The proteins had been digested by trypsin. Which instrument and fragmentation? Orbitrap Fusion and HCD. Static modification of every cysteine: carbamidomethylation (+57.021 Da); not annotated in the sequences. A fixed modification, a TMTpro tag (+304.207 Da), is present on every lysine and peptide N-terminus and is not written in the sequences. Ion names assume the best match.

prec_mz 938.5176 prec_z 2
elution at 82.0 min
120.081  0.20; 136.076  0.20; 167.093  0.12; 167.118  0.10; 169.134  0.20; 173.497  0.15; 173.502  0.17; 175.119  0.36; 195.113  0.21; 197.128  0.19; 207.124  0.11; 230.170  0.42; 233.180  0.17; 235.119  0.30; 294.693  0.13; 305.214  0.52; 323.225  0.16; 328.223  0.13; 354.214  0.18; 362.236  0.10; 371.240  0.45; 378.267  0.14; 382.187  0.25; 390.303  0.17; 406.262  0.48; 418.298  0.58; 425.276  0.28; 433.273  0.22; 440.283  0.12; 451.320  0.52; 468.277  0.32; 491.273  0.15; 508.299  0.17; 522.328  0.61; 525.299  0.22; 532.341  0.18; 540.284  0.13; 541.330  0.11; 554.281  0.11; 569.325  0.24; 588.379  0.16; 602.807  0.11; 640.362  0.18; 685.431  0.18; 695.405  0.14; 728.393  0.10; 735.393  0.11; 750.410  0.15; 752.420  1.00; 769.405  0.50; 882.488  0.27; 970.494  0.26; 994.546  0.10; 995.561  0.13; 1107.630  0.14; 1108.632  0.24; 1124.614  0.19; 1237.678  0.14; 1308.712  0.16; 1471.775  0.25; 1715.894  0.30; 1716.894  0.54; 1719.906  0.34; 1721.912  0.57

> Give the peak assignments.
y1	175.119
y3	371.240
y4	508.299
y6	752.420
y8	994.546
y9	1107.630
b1	406.262
b2	569.325
b3	640.362
b4	769.405
b5	882.488
b7	1124.614
y3-NH3	354.214
y4-NH3	491.273
y6-NH3	735.393
a1	378.267
a2	541.330
internal PFH	382.187
imm. F	120.081
imm. Y	136.076
cleaved tag	305.214

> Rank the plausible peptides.
TYAEILEPFHPVR (confident)

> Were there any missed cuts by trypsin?
Missed sites: 0.